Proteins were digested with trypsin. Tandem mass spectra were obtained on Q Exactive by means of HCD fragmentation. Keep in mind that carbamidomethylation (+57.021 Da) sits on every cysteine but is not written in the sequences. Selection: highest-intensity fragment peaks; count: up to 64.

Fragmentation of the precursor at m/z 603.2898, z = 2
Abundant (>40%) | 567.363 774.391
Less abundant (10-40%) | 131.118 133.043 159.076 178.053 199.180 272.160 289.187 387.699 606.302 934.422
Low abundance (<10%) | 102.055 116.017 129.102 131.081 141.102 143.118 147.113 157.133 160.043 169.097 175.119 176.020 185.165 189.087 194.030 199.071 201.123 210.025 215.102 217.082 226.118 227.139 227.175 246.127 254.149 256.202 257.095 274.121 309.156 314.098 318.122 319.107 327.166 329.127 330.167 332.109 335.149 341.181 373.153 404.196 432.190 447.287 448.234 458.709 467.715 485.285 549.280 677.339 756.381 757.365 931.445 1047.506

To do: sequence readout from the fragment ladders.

The precursor's neutral mass is 1204.565 Da, given m/z 603.2898 and charge 2+.

y series, reading in from the C-terminus, initial value water plus a proton (19.018):
y1 175.119: +156.101 = R
y2 335.149: +160.030 = C(+57.02)
y3 448.234: +113.085 = L/I
y4 549.280: +101.046 = T
y5 606.302: +57.022 = G
y6 677.339: +71.037 = A
y7 774.391: +97.052 = P
y8 934.422: +160.031 = C(+57.02)
y9 1047.506: +113.084 = L/I
Between the last y ion and the whole peptide (MH+): 158.07 = a gap that could be A + S, or G + T

Start at 1.007 (a proton) and follow the b series from the N-terminus:
b2 159.076: +158.069 = a gap that could be A + S, or G + T
b3 272.160: +113.084 = L/I
b4 432.190: +160.030 = C(+57.02)

The steps fix <gap 158.069>LCPAGTLCR, where a mass stands for residues that they leave open. Each L may be isoleucine.

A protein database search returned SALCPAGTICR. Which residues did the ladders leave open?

The gap of 158.069 is SA, calculated 158.069.
The whole peptide comes to 1204.569 Da, against 1204.565 measured.

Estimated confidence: 99%
Identified fragments: 131.081 a2 | 133.043 imm. C(cam) | 141.102 int. PA-CO | 159.076 b2 | 169.097 int. PA | 175.119 y1 | 226.118 int. PAG | 246.127 int. LC-CO | 254.149 b3-H2O | 272.160 b3 | 274.121 int. LC | 318.122 y2-NH3 | 327.166 int. PAGT | 329.127 int. CPA | 330.167 y6-H2O++ | 335.149 y2 | 387.699 y7++ | 404.196 a4 | 432.190 b4 | 448.234 y3 | 458.709 y8-H2O++ | 467.715 y8++ | 549.280 y4 | 606.302 y5 | 677.339 y6 | 756.381 y7-H2O | 757.365 y7-NH3 | 774.391 y7 | 934.422 y8 | 1047.506 y9